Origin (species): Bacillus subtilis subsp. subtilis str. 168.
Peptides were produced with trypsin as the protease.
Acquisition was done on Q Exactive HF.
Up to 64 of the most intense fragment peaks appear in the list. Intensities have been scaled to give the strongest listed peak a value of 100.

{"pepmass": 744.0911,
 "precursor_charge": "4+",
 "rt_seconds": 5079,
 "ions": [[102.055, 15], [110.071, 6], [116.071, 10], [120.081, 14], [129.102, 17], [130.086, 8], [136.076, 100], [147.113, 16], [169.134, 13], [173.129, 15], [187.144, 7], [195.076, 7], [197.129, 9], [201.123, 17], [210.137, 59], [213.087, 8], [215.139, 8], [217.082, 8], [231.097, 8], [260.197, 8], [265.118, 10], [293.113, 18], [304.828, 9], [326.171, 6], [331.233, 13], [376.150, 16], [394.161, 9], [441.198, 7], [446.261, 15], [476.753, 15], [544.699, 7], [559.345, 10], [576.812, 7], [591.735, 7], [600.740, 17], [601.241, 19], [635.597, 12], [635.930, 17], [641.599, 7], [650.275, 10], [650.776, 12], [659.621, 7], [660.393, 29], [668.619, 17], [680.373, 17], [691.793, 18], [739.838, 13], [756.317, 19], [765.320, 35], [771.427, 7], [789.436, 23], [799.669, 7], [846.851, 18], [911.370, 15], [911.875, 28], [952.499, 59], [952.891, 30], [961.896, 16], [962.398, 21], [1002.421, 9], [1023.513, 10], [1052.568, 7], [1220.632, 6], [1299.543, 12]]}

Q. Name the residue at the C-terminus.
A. Lysine, symbol K.

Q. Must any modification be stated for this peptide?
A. Yes. On the peptide: oxidation on M6.

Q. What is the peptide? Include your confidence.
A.
1) AYNHDM(+15.99)HDSLVTEYETVYETLDALK [firm]

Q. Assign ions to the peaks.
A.
- imm. E, 102.055
- imm. H, 110.071
- y(1)-H2O, 129.102
- y(1)-NH3, 130.086
- imm. Y, 136.076
- y(1), 147.113
- SL-CO internal, 173.129
- TL-CO internal, 187.144
- TL-H2O internal, 197.129
- SL internal, 201.123
- TE-H2O internal, 213.087
- TL internal, 215.139
- TE internal, 231.097
- y(2), 260.197
- EY-CO internal, 265.118
- EY internal, 293.113
- y(3), 331.233
- TEY-H2O internal, 376.150
- TEY internal, 394.161
- y(4), 446.261
- y(8) 2+, 476.753
- y(5), 559.345
- y(10) 2+, 576.812
- b(10)-H2O 2+, 591.735
- b(10) 2+, 600.740
- b(5), 601.241
- b(16) 3+, 641.599
- b(11) 2+, 650.275
- b(11) 2+ M+1, 650.776
- y(6), 660.393
- b(12)-H2O 2+, 691.793
- p-NH3 4+, 739.838
- b(13)-H2O 2+, 756.317
- b(13) 2+, 765.320
- y(7)-H2O, 771.427
- y(7), 789.436
- b(14) 2+, 846.851
- b(15) 2+, 911.370
- b(15) 2+ M+1, 911.875
- y(8), 952.499
- b(16)-H2O 2+, 952.891
- b(16) 2+, 961.896
- b(16) 2+ M+1, 962.398
- b(17)-H2O 2+, 1002.421
- b(11), 1299.543